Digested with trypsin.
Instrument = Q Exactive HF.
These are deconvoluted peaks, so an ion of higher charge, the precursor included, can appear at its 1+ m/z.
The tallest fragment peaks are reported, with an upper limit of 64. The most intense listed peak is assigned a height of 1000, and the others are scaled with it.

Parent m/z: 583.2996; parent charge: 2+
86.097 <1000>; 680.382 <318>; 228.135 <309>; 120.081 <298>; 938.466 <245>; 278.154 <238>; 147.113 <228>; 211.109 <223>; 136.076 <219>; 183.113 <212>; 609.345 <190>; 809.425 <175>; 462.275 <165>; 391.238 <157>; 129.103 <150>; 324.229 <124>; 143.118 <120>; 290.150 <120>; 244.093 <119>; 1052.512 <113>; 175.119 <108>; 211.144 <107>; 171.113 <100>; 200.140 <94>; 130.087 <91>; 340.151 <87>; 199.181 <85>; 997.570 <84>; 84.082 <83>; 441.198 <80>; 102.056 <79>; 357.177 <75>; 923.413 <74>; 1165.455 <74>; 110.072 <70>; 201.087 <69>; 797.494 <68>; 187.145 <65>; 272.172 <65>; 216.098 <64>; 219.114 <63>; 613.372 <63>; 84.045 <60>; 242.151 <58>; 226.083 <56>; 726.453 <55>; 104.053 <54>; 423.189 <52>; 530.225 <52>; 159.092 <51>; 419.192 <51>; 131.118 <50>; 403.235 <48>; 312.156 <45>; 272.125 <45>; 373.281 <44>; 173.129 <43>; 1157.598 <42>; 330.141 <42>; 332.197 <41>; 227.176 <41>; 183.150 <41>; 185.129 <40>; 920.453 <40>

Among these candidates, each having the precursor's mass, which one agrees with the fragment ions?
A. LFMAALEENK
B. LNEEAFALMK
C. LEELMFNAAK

(B)

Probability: 99%
Interpreted peaks: y1 147.113, y2 278.154, y3 391.238, y4 462.275, y5 609.345, y6 680.382, y7 809.425, y8 938.466, y9 1052.512, b2 228.135, b3 357.177, y1-H2O 129.103, y1-NH3 130.087, y8-H2O 920.453, b2-NH3 211.109, b3-NH3 340.151, a2 200.140, int AL 185.129, int EA 201.087, int NE-CO 216.098, int AF 219.114, int NE-H2O 226.083, int NE 244.093, int AFA 290.150, int FAL 332.197, int AFAL 403.235, int EAFA 419.192, imm E-H2O 84.045, imm K-NH3 84.082, imm L/I 86.097, imm E 102.056, imm M 104.053, imm F 120.081